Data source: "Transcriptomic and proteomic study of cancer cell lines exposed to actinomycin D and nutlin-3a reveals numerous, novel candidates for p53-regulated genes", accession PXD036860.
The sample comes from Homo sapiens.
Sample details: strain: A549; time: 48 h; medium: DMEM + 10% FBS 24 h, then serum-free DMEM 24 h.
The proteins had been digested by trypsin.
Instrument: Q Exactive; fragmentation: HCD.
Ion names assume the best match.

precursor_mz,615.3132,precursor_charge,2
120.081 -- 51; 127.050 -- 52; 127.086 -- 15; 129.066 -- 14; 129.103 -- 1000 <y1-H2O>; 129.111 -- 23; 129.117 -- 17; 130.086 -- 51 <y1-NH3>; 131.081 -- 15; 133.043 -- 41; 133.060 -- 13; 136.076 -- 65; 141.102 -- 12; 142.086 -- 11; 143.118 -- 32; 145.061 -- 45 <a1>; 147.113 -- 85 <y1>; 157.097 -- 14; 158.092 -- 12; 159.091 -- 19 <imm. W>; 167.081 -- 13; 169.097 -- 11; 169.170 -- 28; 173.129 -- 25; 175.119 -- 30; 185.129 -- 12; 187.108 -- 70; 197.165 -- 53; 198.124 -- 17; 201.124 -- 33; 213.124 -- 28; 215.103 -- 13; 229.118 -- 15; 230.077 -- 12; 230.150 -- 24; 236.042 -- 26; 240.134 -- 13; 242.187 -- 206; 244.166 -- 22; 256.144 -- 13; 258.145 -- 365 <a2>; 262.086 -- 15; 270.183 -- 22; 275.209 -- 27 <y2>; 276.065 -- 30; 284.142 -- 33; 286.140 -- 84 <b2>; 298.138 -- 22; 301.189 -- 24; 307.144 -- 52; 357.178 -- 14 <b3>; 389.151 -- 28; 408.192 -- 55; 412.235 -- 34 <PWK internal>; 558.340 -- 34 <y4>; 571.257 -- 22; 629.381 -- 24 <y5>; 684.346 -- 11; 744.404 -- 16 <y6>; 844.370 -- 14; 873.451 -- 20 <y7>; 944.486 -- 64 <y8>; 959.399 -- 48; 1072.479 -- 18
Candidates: {"[Carbamidomethyl]-DLAEDAPWKK": "65%", "D[Carbamidomethyl]LAEDAPWKK": "5%"}
Positional isomers that this scan does not fully resolve.